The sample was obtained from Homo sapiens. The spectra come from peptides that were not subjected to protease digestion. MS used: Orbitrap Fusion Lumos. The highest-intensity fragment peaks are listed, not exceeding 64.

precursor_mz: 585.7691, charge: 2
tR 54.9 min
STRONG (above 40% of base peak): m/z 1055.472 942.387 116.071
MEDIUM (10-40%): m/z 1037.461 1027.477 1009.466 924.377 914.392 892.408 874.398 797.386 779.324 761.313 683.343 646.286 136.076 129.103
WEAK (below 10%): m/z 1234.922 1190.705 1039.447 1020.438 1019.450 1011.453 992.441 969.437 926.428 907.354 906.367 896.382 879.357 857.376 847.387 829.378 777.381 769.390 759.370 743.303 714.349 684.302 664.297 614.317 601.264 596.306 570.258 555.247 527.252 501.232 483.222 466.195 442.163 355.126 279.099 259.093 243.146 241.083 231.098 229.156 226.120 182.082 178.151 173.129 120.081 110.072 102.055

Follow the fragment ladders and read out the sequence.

The neutral mass is 1169.524 Da for the 2+ precursor at m/z 585.7691.

b ladder (N-terminus first), start = proton (1.007):
b2 259.093: +258.086 = maybe E + E
b4 501.232: +242.139 = tentatively E + L/I, or K + N, order unknown
b5 664.297: +163.065 = Y
b6 779.324: +115.027 = D
b7 942.387: +163.063 = Y
b8 1055.472: +113.085 = L/I
Remaining mass between the last b ion and MH+ - H2O: 97.05 = P

That gives [gap 258.086][gap 242.139]YDYLP; these steps do not settle the rest. Mass does not tell L from I, so L stands for either.

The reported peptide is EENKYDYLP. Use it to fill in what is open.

The gap of 258.086 is EE, calculated 258.085.
The gap of 242.139 is NK, calculated 242.138.
Whole peptide: calculated 1169.524 Da, measured 1169.524.

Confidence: firm, 99%
Assignments: 116.071 = y1 | 229.156 = y2 | 259.093 = b2 | 501.232 = b4 | 664.297 = b5 | 779.324 = b6 | 942.387 = b7 | 1055.472 = b8 | 241.083 = b2-H2O | 355.126 = b3-H2O | 483.222 = b4-H2O | 646.286 = b5-H2O | 761.313 = b6-H2O | 924.377 = b7-H2O | 1037.461 = b8-H2O | 102.055 = a1 | 231.098 = a2 | 914.392 = a7 | 1027.477 = a8 | 243.146 = int(NK) | 279.099 = int(YD) | 442.163 = int(YDY) | 555.247 = int(YDYL) | 570.258 = int(KYDY) | 136.076 = Y immonium